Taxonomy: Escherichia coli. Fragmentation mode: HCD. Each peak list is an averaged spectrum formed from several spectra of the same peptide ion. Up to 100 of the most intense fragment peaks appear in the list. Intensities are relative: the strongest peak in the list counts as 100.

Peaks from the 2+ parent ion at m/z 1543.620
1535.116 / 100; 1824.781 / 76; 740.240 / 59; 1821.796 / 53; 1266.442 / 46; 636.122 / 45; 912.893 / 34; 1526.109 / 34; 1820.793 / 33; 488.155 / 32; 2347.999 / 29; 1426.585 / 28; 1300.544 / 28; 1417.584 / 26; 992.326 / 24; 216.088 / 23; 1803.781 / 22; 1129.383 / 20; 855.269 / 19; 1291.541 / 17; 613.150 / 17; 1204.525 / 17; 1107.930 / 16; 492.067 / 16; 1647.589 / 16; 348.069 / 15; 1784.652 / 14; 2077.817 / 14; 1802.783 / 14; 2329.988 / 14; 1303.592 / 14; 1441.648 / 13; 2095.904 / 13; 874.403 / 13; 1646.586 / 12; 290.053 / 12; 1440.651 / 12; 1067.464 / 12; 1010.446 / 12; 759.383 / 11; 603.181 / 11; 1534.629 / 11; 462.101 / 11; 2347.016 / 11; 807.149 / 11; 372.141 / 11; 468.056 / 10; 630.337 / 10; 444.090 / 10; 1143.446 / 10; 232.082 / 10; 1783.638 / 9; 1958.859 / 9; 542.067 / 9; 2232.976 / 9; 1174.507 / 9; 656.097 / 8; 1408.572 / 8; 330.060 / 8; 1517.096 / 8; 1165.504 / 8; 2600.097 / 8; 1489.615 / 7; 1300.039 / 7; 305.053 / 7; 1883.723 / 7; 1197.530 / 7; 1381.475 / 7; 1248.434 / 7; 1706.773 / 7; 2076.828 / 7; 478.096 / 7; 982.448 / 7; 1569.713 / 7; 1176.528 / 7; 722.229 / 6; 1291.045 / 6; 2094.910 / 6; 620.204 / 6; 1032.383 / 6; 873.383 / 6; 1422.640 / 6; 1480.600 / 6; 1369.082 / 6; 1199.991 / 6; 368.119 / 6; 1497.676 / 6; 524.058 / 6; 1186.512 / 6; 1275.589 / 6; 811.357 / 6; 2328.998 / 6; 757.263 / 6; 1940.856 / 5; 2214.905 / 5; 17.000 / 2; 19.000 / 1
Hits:
- EATEEELAHGHVHGAHDHHHDHDHDGC(+57.02) 99%
Elemental formula: C125H172N46O46S | Intensity explained: 52% | Source protein: FKBP-type peptidyl-prolyl cis-trans isomerase SlyD (slyD, P0A9K9) | Organism: Escherichia coli | Residues the ladder does not order: E1-A8, A15-H16, H24-C27
Peaks accounted for:
y4	488.155
y5	603.181
y6	740.240
y7	855.269
y8	992.326
y9	1129.383
y10	1266.442
y11	1381.475
y14	1646.586
y15	1783.638
b8	873.383
b9	1010.446
b10	1067.464
b11	1204.525
b12	1303.592
b13	1440.651
b14	1497.676
b17	1820.793
b19	2094.910
b21	2347.016
b23²⁺	1300.039
y6-H2O	722.229
y10-H2O	1248.434
b11-H2O	1186.512
b13-H2O	1422.640
b17-H2O	1802.783
b21-H2O	2328.998
b23-H2O²⁺	1291.045
a9	982.448
a11	1176.528
a12	1275.589
prec-H2O²⁺	1534.629
prec-NH3²⁺	1535.116
int. DHD	368.119
b23-H2O²⁺ iso1	1291.541
b13 iso1	1441.648
y14 iso1	1647.589
y15 iso1	1784.652
b17-H2O iso1	1803.781
b17 iso1	1821.796
b19 iso1	2095.904
b21-H2O iso1	2329.988
b21 iso1	2347.999